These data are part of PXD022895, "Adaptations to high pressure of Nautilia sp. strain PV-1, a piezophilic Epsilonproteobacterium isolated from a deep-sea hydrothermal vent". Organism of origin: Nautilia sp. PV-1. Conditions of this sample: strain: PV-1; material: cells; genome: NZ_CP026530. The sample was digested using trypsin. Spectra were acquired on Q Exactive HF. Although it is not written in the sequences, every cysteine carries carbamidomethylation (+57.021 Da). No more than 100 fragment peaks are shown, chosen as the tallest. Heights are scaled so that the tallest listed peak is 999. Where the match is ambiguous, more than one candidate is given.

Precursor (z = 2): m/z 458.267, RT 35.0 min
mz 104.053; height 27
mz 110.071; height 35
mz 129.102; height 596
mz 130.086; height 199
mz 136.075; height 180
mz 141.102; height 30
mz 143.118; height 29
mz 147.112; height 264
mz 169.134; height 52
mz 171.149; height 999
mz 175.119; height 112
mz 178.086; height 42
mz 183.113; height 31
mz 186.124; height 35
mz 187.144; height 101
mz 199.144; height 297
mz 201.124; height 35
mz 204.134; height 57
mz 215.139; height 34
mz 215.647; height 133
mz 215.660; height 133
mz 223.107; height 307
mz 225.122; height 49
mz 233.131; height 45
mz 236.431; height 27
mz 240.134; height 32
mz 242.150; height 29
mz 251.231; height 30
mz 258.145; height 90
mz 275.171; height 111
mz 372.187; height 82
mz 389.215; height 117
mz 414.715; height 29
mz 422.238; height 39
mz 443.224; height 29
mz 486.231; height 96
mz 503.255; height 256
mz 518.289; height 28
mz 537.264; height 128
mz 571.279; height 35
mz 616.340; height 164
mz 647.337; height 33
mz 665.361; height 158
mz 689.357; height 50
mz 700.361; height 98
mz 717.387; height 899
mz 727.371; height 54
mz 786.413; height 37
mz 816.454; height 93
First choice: VVTLNNQK 99%
Backbone bonds with an ion: 7 of 7
Residues whose order the peaks leave open: none
Fragment ions: 129.102 -> y1-H2O, 130.086 -> y1-NH3, 147.112 -> y1, 171.149 -> a2, 183.113 -> int(VT-H2O), 187.144 -> int(TL-CO), 199.144 -> b2, 201.124 -> int(VT), 215.139 -> int(TL), 258.145 -> y2-NH3, 275.171 -> y2, 372.187 -> y3-NH3, 389.215 -> y3, 443.224 -> int(TLNN), 486.231 -> y4-NH3, 503.255 -> y4, 616.340 -> y5, 700.361 -> y6-NH3, 717.387 -> y6, 816.454 -> y7